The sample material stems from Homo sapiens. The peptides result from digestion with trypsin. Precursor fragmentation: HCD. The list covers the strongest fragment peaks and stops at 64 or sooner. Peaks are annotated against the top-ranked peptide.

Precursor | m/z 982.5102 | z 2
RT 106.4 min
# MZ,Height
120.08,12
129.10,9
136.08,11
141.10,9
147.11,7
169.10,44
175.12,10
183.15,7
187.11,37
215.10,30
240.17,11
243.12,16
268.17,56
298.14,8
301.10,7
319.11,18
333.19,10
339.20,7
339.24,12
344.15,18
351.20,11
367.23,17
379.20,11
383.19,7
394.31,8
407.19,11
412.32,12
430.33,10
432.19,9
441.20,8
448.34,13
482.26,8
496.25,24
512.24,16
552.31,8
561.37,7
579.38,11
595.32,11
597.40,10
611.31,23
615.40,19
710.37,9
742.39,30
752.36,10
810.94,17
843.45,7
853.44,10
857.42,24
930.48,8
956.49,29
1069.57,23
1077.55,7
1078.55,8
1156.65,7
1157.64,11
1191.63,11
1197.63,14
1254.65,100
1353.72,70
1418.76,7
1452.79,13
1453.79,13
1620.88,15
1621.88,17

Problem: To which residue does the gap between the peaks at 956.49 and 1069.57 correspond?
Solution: Taking the difference yields 113.08, in agreement with leucine or isoleucine (L/I), residue mass 113.08.

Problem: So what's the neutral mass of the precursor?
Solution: Take the m/z, subtract 1.00728, multiply what remains by 2, and you get 1963.006 Da.

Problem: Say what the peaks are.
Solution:
| m/z | ion |
|---|---|
| 175.12 | y1+ |
| 333.19 | y3+ |
| 496.25 | y4+ |
| 595.32 | y5+ |
| 742.39 | y6+ |
| 857.42 | y7+ |
| 956.49 | y8+ |
| 1069.57 | y9+ |
| 1197.63 | y10+ |
| 1254.65 | y11+ |
| 1353.72 | y12+ |
| 1452.79 | y13+ |
| 1620.88 | y15+ |
| 810.94 | y15++ |
| 215.10 | b2+ |
| 344.15 | b3+ |
| 441.20 | b4+ |
| 512.24 | b5+ |
| 611.31 | b6+ |
| 710.37 | b7+ |
| 187.11 | a2+ |
| 141.10 | PA-CO internal |
| 169.10 | PA internal |
| 268.17 | PAV internal |
| 298.14 | EPA internal |
| 367.23 | PAVV internal |
| 552.31 | PAVVGQ internal |
| 120.08 | F immonium |
| 136.08 | Y immonium |
| 1453.79 | y13+ isotope |
| 1621.88 | y15+ isotope |

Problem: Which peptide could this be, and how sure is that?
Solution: DVEPAVVGQLVDFVYTGR - 99%

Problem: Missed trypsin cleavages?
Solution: It has none.

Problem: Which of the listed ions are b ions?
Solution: b2, b3, b4, b5, b6 and b7.

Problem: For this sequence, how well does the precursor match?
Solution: We calculate m/z 982.5098, so the error is +0.4 ppm.

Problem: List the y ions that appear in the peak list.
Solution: y1, y3, y4, y5, y6, y7, y8, y9, y10, y11, y12, y13 and y15.